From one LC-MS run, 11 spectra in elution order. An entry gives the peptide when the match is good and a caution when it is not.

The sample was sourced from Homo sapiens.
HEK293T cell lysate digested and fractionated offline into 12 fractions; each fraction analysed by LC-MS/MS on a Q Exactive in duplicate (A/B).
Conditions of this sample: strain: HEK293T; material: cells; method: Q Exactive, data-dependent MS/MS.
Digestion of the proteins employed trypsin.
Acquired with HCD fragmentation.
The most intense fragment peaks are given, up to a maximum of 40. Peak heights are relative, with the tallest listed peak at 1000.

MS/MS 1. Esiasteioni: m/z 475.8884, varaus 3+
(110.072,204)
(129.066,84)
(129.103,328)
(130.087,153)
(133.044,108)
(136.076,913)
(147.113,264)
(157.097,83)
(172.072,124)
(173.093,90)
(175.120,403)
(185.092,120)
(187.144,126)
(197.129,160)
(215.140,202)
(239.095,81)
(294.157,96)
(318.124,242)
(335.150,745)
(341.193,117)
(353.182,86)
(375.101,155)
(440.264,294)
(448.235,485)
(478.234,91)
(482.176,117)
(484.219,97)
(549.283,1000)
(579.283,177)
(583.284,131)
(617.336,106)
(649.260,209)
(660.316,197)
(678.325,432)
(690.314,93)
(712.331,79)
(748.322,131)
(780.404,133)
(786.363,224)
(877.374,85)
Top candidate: M(+15.99)TERDVETIC(+57.02)R (prob. 99%)
Modifications: oxidation on M1 and carbamidomethylation on C10
From protein: Chromodomain-helicase-DNA-binding protein 8 (CHD8, Q9HCK8)
Organism: Homo sapiens
Peak assignments:
(110.072,204) unassigned
(129.066,84) unassigned
(129.103,328) unassigned
(130.087,153) unassigned
(133.044,108) imm C(cam)
(136.076,913) unassigned
(147.113,264) unassigned
(157.097,83) unassigned
(172.072,124) unassigned
(173.093,90) unassigned
(175.120,403) y(1)+
(185.092,120) b(2)-CH4SO+
(187.144,126) int. TI-CO
(197.129,160) int. TI-H2O
(215.140,202) int. TI
(239.095,81) unassigned
(294.157,96) unassigned
(318.124,242) y(2)-NH3+
(335.150,745) y(2)+
(341.193,117) unassigned
(353.182,86) unassigned
(375.101,155) unassigned
(440.264,294) unassigned
(448.235,485) y(3)+
(478.234,91) unassigned
(482.176,117) unassigned
(484.219,97) unassigned
(549.283,1000) y(4)+
(579.283,177) unassigned
(583.284,131) unassigned
(617.336,106) unassigned
(649.260,209) b(5)+
(660.316,197) y(5)-H2O+
(678.325,432) y(5)+
(690.314,93) unassigned
(712.331,79) unassigned
(748.322,131) unassigned
(780.404,133) unassigned
(786.363,224) unassigned
(877.374,85) b(7)+

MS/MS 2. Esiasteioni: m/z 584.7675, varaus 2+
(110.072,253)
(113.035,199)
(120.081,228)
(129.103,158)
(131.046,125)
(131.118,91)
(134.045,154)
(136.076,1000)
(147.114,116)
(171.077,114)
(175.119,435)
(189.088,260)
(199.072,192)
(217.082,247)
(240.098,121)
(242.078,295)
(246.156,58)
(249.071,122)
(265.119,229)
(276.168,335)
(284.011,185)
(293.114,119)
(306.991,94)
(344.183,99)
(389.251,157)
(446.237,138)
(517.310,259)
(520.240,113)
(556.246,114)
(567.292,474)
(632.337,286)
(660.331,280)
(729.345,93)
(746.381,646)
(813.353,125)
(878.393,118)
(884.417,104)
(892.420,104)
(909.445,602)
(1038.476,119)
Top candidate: (+43.01)-SEYNDQLTR (prob. 99%)
Modifications: carbamylation on the N-terminus
From protein: Carnitine O-palmitoyltransferase 2, mitochondrial (CPT2, P23786)
Organism: Homo sapiens
Peak assignments:
(110.072,253) unassigned
(113.035,199) unassigned
(120.081,228) unassigned
(129.103,158) unassigned
(131.046,125) b(1)+
(131.118,91) unassigned
(134.045,154) unassigned
(136.076,1000) imm Y
(147.114,116) unassigned
(171.077,114) unassigned
(175.119,435) y(1)+
(189.088,260) unassigned
(199.072,192) unassigned
(217.082,247) unassigned
(240.098,121) unassigned
(242.078,295) b(2)-H2O+
(246.156,58) unassigned
(249.071,122) unassigned
(265.119,229) int. EY-CO
(276.168,335) y(2)+
(284.011,185) unassigned
(293.114,119) int. EY
(306.991,94) unassigned
(344.183,99) unassigned
(389.251,157) y(3)+
(446.237,138) unassigned
(517.310,259) y(4)+
(520.240,113) unassigned
(556.246,114) unassigned
(567.292,474) unassigned
(632.337,286) y(5)+
(660.331,280) unassigned
(729.345,93) unassigned
(746.381,646) y(6)+
(813.353,125) unassigned
(878.393,118) unassigned
(884.417,104) unassigned
(892.420,104) y(7)-NH3+
(909.445,602) y(7)+
(1038.476,119) unassigned

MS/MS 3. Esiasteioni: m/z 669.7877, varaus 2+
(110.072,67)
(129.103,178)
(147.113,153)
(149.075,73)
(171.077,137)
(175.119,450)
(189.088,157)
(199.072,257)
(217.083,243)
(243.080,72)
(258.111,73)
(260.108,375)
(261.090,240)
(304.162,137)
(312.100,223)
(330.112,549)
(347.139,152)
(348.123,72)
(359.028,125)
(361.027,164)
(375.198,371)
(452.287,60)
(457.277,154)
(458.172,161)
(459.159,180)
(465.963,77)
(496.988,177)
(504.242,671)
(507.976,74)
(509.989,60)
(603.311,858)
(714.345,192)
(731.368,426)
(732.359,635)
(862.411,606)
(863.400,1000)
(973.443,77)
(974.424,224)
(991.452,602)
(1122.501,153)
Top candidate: ESMQMQ(+0.98)VEAER (prob. 65%) or ESMQ(+0.98)MQVEAER (prob. 35%)
Same sequence; the site is what is uncertain.
From protein: Stomatin-like protein 2, mitochondrial (STOML2, Q9UJZ1)
Organism: Homo sapiens
Peak assignments under the best match:
(110.072,67) unassigned
(129.103,178) unassigned
(147.113,153) unassigned
(149.075,73) unassigned
(171.077,137) unassigned
(175.119,450) y(1)+
(189.088,157) a(2)+
(199.072,257) b(2)-H2O+
(217.083,243) b(2)+
(243.080,72) unassigned
(258.111,73) unassigned
(260.108,375) int. MQ
(261.090,240) int. MQ(+0.98)
(304.162,137) y(2)+
(312.100,223) unassigned
(330.112,549) b(3)-H2O+
(347.139,152) int. SMQ
(348.123,72) b(3)+
(359.028,125) unassigned
(361.027,164) unassigned
(375.198,371) y(3)+
(452.287,60) unassigned
(457.277,154) unassigned
(458.172,161) b(4)-H2O+
(459.159,180) b(4)-NH3+
(465.963,77) unassigned
(496.988,177) unassigned
(504.242,671) y(4)+
(507.976,74) unassigned
(509.989,60) unassigned
(603.311,858) y(5)+
(714.345,192) y(6)-H2O+
(731.368,426) unassigned
(732.359,635) y(6)+
(862.411,606) unassigned
(863.400,1000) y(7)+
(973.443,77) y(8)-H2O+
(974.424,224) y(8)-NH3+
(991.452,602) y(8)+
(1122.501,153) y(9)+

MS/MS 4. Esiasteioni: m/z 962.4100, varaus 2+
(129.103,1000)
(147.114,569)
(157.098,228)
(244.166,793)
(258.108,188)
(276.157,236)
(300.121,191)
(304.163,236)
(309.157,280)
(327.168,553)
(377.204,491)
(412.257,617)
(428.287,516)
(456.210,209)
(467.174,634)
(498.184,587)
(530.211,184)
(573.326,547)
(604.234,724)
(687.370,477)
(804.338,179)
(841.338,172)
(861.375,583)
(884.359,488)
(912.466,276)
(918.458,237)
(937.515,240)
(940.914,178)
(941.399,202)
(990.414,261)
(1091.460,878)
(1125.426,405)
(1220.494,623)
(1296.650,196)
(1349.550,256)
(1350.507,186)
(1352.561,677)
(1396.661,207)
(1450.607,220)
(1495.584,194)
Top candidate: (+43.01)-ISTETEETEGSLHC(+57.02)C(+57.02)K (prob. 99%)
Modifications: carbamylation on the N-terminus, carbamidomethylation on C14 and carbamidomethylation on C15
From protein: Ubiquitin carboxyl-terminal hydrolase 15 (USP15, Q9Y4E8)
Organism: Homo sapiens
Peak assignments:
(129.103,1000) a(1)+
(147.114,569) y(1)+
(157.098,228) b(1)+
(244.166,793) unassigned
(258.108,188) unassigned
(276.157,236) unassigned
(300.121,191) unassigned
(304.163,236) unassigned
(309.157,280) unassigned
(327.168,553) b(3)-H2O+
(377.204,491) unassigned
(412.257,617) unassigned
(428.287,516) unassigned
(456.210,209) b(4)-H2O+
(467.174,634) y(3)+
(498.184,587) unassigned
(530.211,184) unassigned
(573.326,547) unassigned
(604.234,724) y(4)+
(687.370,477) unassigned
(804.338,179) y(6)+
(841.338,172) unassigned
(861.375,583) y(7)+
(884.359,488) y(15)++
(912.466,276) unassigned
(918.458,237) unassigned
(937.515,240) unassigned
(940.914,178) unassigned
(941.399,202) unassigned
(990.414,261) y(8)+
(1091.460,878) y(9)+
(1125.426,405) unassigned
(1220.494,623) y(10)+
(1296.650,196) unassigned
(1349.550,256) y(11)+
(1350.507,186) unassigned
(1352.561,677) unassigned
(1396.661,207) unassigned
(1450.607,220) y(12)+
(1495.584,194) unassigned

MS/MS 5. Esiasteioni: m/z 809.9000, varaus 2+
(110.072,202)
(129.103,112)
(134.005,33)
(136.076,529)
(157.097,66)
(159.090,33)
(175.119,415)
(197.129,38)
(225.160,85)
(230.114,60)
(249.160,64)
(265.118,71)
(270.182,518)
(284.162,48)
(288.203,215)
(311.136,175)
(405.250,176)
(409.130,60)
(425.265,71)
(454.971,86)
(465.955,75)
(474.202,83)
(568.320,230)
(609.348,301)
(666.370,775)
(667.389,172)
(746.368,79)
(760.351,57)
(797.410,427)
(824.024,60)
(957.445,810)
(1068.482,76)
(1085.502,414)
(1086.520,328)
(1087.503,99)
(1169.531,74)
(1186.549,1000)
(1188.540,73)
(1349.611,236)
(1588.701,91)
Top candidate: VGLYTQC(+57.02)MGPSHLR (prob. 99%)
Modifications: carbamidomethylation on C7
From protein: Slit homolog 2 protein (SLIT2, O94813)
Organism: Homo sapiens
Peak assignments:
(110.072,202) imm H
(129.103,112) a(2)+
(134.005,33) unassigned
(136.076,529) imm Y
(157.097,66) b(2)+
(159.090,33) unassigned
(175.119,415) y(1)+
(197.129,38) unassigned
(225.160,85) unassigned
(230.114,60) int. TQ
(249.160,64) unassigned
(265.118,71) int. YT
(270.182,518) b(3)+
(284.162,48) unassigned
(288.203,215) y(2)+
(311.136,175) unassigned
(405.250,176) unassigned
(409.130,60) unassigned
(425.265,71) y(3)+
(454.971,86) unassigned
(465.955,75) unassigned
(474.202,83) unassigned
(568.320,230) unassigned
(609.348,301) y(5)+
(666.370,775) y(6)+
(667.389,172) unassigned
(746.368,79) unassigned
(760.351,57) unassigned
(797.410,427) y(7)+
(824.024,60) unassigned
(957.445,810) y(8)+
(1068.482,76) y(9)-NH3+
(1085.502,414) y(9)+
(1086.520,328) unassigned
(1087.503,99) unassigned
(1169.531,74) y(10)-NH3+
(1186.549,1000) y(10)+
(1188.540,73) unassigned
(1349.611,236) y(11)+
(1588.701,91) unassigned

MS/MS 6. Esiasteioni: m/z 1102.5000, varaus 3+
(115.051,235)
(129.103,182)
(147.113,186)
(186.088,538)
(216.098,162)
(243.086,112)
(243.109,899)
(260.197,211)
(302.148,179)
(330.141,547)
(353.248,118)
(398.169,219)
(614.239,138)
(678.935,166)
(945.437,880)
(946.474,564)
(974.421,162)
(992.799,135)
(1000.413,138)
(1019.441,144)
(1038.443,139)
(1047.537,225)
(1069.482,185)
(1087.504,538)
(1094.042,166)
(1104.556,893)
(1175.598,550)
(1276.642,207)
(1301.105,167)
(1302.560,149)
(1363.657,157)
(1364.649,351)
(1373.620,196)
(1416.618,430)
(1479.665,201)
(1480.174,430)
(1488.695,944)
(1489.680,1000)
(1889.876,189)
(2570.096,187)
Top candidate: (+43.01)-AAGSPSSSDQDEKLPGQDESTAGTSEQNDILK (prob. 90%)
Modifications: carbamylation on the N-terminus
From protein: Protein PRRC2C (PRRC2C, Q9Y520)
Organism: Homo sapiens
Peak assignments:
(115.051,235) b(1)+
(129.103,182) y(1)-H2O+
(147.113,186) y(1)+
(186.088,538) b(2)+
(216.098,162) int. AGS
(243.086,112) unassigned
(243.109,899) b(3)+
(260.197,211) y(2)+
(302.148,179) a(4)+
(330.141,547) b(4)+
(353.248,118) unassigned
(398.169,219) int. PGQD
(614.239,138) int. PGQDES
(678.935,166) unassigned
(945.437,880) y(18)++
(946.474,564) y(8)+
(974.421,162) unassigned
(992.799,135) unassigned
(1000.413,138) unassigned
(1019.441,144) unassigned
(1038.443,139) unassigned
(1047.537,225) y(9)+
(1069.482,185) unassigned
(1087.504,538) unassigned
(1094.042,166) unassigned
(1104.556,893) y(10)+
(1175.598,550) y(11)+
(1276.642,207) y(12)+
(1301.105,167) y(24)-NH3++
(1302.560,149) unassigned
(1363.657,157) y(13)+
(1364.649,351) unassigned
(1373.620,196) unassigned
(1416.618,430) b(14)+
(1479.665,201) y(28)-H2O++
(1480.174,430) y(28)-NH3++
(1488.695,944) y(28)++
(1489.680,1000) unassigned
(1889.876,189) y(18)+
(2570.096,187) unassigned

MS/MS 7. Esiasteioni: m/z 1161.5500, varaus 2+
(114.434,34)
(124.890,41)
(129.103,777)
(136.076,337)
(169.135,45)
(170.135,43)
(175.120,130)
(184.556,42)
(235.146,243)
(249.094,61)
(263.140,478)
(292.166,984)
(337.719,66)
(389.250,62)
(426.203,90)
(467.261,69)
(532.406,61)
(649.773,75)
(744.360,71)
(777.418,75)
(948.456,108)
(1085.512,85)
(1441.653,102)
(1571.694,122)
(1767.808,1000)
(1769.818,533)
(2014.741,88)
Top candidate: YVYKPVMNQTC(+57.02)C(+57.02)PQYTIR picked at isotope +1 (prob. 90%)
Modifications: carbamidomethylation on C11 and carbamidomethylation on C12
From protein: Arginyl-tRNA--protein transferase 1 (ATE1, O95260)
Organism: Homo sapiens
Peak assignments:
(114.434,34) unassigned
(124.890,41) unassigned
(129.103,777) unassigned
(136.076,337) imm Y
(169.135,45) unassigned
(170.135,43) unassigned
(175.120,130) y(1)+
(184.556,42) unassigned
(235.146,243) a(2)+
(249.094,61) unassigned
(263.140,478) b(2)+
(292.166,984) int. YK
(337.719,66) unassigned
(389.250,62) y(3)+
(426.203,90) b(3)+
(467.261,69) unassigned
(532.406,61) unassigned
(649.773,75) unassigned
(744.360,71) unassigned
(777.418,75) y(6)+
(948.456,108) y(15)++
(1085.512,85) unassigned
(1441.653,102) unassigned
(1571.694,122) y(12)+
(1767.808,1000) y(14)+
(1769.818,533) unassigned
(2014.741,88) unassigned

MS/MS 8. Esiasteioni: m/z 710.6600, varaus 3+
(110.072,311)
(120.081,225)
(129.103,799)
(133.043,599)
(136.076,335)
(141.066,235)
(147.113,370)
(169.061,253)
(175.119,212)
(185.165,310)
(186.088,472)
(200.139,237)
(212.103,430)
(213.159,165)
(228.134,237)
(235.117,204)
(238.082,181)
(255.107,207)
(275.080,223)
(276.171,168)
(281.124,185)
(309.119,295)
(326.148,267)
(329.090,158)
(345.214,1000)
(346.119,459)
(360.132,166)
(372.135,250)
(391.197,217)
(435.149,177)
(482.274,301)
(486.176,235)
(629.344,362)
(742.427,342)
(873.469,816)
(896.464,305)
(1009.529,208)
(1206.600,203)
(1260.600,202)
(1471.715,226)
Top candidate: ANC(+57.02)AQNPNC(+57.02)NIMIFHPTK (prob. 99%)
Modifications: carbamidomethylation on C3 and carbamidomethylation on C9
From protein: Lysine-specific demethylase 4D (KDM4D, Q6B0I6)
Organism: Homo sapiens
Peak assignments:
(110.072,311) imm H
(120.081,225) imm F
(129.103,799) y(1)-H2O+
(133.043,599) imm C(cam)
(136.076,335) unassigned
(141.066,235) unassigned
(147.113,370) y(1)+
(169.061,253) b(2)-NH3+
(175.119,212) unassigned
(185.165,310) unassigned
(186.088,472) b(2)+
(200.139,237) int. NI-CO
(212.103,430) int. NP
(213.159,165) unassigned
(228.134,237) int. NI
(235.117,204) int. HP
(238.082,181) unassigned
(255.107,207) unassigned
(275.080,223) int. NC(+57.02)
(276.171,168) unassigned
(281.124,185) unassigned
(309.119,295) unassigned
(326.148,267) int. NPN
(329.090,158) b(3)-NH3+
(345.214,1000) y(3)+
(346.119,459) b(3)+
(360.132,166) int. C(+57.02)AQ
(372.135,250) int. PNC(+57.02)
(391.197,217) unassigned
(435.149,177) unassigned
(482.274,301) y(4)+
(486.176,235) int. NPNC(+57.02)
(629.344,362) y(5)+
(742.427,342) y(6)+
(873.469,816) y(7)+
(896.464,305) unassigned
(1009.529,208) unassigned
(1206.600,203) unassigned
(1260.600,202) unassigned
(1471.715,226) y(12)+

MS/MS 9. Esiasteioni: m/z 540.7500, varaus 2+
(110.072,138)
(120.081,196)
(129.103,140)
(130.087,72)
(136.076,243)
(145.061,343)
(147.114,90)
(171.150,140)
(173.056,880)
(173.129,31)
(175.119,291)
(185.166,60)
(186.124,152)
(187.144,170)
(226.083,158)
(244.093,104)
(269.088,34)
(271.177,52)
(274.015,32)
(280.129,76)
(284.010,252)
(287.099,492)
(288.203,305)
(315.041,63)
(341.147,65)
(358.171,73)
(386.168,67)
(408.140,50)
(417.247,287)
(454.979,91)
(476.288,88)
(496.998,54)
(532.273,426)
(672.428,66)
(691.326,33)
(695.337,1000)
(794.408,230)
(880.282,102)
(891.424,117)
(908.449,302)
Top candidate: (+43.01)-ENVYDELR (prob. 90%)
Modifications: carbamylation on the N-terminus
From protein: SWI/SNF-related matrix-associated actin-dependent regulator of chromatin subfamily A member 5 (SMARCA5, O60264)
Organism: Homo sapiens
Peak assignments:
(110.072,138) unassigned
(120.081,196) unassigned
(129.103,140) unassigned
(130.087,72) unassigned
(136.076,243) imm Y
(145.061,343) a(1)+
(147.114,90) unassigned
(171.150,140) unassigned
(173.056,880) b(1)+
(173.129,31) unassigned
(175.119,291) y(1)+
(185.166,60) unassigned
(186.124,152) unassigned
(187.144,170) unassigned
(226.083,158) unassigned
(244.093,104) unassigned
(269.088,34) b(2)-H2O+
(271.177,52) y(2)-NH3+
(274.015,32) unassigned
(280.129,76) unassigned
(284.010,252) unassigned
(287.099,492) b(2)+
(288.203,305) y(2)+
(315.041,63) unassigned
(341.147,65) unassigned
(358.171,73) a(3)+
(386.168,67) b(3)+
(408.140,50) int. YDE
(417.247,287) y(3)+
(454.979,91) unassigned
(476.288,88) unassigned
(496.998,54) unassigned
(532.273,426) y(4)+
(672.428,66) unassigned
(691.326,33) unassigned
(695.337,1000) y(5)+
(794.408,230) y(6)+
(880.282,102) unassigned
(891.424,117) y(7)-NH3+
(908.449,302) y(7)+

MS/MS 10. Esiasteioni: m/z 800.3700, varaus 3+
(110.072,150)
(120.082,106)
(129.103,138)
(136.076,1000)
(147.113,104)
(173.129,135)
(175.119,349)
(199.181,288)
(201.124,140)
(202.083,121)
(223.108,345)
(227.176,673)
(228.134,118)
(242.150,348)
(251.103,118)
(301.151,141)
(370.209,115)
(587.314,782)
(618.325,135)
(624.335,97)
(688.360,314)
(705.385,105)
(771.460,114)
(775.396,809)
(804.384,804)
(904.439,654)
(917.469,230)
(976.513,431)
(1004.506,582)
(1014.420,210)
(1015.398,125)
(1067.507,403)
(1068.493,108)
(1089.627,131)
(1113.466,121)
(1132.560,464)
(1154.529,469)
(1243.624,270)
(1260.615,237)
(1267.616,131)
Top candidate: NSVDEQEETVISYESTPEVSR picked at isotope +1 (prob. 90%)
Modifications: none
From protein: Pleckstrin homology domain-containing family A member 5 (PLEKHA5, Q9HAU0)
Organism: Homo sapiens
Peak assignments:
(110.072,150) unassigned
(120.082,106) unassigned
(129.103,138) unassigned
(136.076,1000) imm Y
(147.113,104) unassigned
(173.129,135) int. TV-CO
(175.119,349) y(1)+
(199.181,288) unassigned
(201.124,140) int. TV
(202.083,121) b(2)+
(223.108,345) int. SY-CO
(227.176,673) unassigned
(228.134,118) unassigned
(242.150,348) unassigned
(251.103,118) int. SY
(301.151,141) b(3)+
(370.209,115) unassigned
(587.314,782) y(5)+
(618.325,135) unassigned
(624.335,97) unassigned
(688.360,314) y(6)+
(705.385,105) unassigned
(771.460,114) unassigned
(775.396,809) y(7)+
(804.384,804) unassigned
(904.439,654) y(8)+
(917.469,230) unassigned
(976.513,431) unassigned
(1004.506,582) unassigned
(1014.420,210) unassigned
(1015.398,125) unassigned
(1067.507,403) y(9)+
(1068.493,108) unassigned
(1089.627,131) unassigned
(1113.466,121) b(10)-H2O+
(1132.560,464) unassigned
(1154.529,469) y(10)+
(1243.624,270) unassigned
(1260.615,237) unassigned
(1267.616,131) y(11)+

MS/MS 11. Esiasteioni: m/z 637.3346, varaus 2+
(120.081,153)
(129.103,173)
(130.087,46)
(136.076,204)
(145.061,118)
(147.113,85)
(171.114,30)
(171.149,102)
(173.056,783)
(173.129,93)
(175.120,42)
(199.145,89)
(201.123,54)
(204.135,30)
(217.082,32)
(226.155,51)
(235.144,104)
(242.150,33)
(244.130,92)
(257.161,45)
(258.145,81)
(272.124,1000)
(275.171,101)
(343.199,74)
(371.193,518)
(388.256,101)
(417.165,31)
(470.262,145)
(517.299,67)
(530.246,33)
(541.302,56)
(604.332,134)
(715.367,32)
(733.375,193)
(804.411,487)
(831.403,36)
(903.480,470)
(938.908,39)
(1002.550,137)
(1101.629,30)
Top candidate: (+43.01)-EVVVAESELQK (prob. 99%)
Modifications: carbamylation on the N-terminus
From protein: Protein DPCD (DPCD, Q9BVM2)
Organism: Homo sapiens
Peak assignments:
(120.081,153) unassigned
(129.103,173) y(1)-H2O+
(130.087,46) y(1)-NH3+
(136.076,204) unassigned
(145.061,118) a(1)+
(147.113,85) y(1)+
(171.114,30) int. VA
(171.149,102) int. VV-CO
(173.056,783) b(1)+
(173.129,93) unassigned
(175.120,42) unassigned
(199.145,89) int. VV
(201.123,54) unassigned
(204.135,30) unassigned
(217.082,32) int. ES
(226.155,51) unassigned
(235.144,104) unassigned
(242.150,33) int. LQ
(244.130,92) a(2)+
(257.161,45) y(2)-H2O+
(258.145,81) y(2)-NH3+
(272.124,1000) b(2)+
(275.171,101) y(2)+
(343.199,74) a(3)+
(371.193,518) b(3)+
(388.256,101) y(3)+
(417.165,31) int. AESE
(470.262,145) b(4)+
(517.299,67) y(4)+
(530.246,33) unassigned
(541.302,56) b(5)+
(604.332,134) y(5)+
(715.367,32) y(6)-H2O+
(733.375,193) y(6)+
(804.411,487) y(7)+
(831.403,36) unassigned
(903.480,470) y(8)+
(938.908,39) unassigned
(1002.550,137) y(9)+
(1101.629,30) unassigned